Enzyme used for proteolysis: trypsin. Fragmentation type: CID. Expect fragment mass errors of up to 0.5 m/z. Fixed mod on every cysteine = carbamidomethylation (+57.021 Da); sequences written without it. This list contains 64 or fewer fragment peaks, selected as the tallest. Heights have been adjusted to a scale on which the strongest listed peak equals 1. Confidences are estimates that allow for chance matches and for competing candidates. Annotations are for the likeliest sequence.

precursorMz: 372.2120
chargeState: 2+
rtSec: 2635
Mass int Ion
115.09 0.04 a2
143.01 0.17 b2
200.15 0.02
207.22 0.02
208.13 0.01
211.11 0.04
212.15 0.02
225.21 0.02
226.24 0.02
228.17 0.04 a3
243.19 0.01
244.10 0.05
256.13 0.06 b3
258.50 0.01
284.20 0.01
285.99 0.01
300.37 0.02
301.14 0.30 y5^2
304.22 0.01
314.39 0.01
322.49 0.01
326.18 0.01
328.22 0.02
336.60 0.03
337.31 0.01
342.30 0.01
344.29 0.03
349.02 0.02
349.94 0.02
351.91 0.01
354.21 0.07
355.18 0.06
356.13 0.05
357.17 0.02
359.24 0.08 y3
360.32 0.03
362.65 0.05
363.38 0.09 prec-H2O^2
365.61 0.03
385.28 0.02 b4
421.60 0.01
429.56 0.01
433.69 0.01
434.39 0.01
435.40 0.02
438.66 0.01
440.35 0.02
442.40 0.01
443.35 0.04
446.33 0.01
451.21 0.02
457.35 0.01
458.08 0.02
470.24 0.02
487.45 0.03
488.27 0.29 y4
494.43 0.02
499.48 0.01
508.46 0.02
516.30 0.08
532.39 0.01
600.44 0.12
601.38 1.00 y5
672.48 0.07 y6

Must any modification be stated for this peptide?
Yes. To be listed: a heavy SILAC label on K7.

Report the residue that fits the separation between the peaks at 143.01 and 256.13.
The gap is 113.12, which matches leucine or isoleucine (L/I), residue mass 113.08.

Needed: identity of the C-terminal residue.
Lysine, i.e. K.

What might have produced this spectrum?
AAIEFGK[Label:13C(6)15N(2)] (confidence 0.99)

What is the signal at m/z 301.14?
For m/z 301.14, the assignment is y5^2: the last 5 residues (IEFGK), charge 2+.

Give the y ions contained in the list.
y3, y4, y5 and y6.

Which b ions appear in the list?
b2, b3 and b4.

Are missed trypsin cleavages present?
None were missed.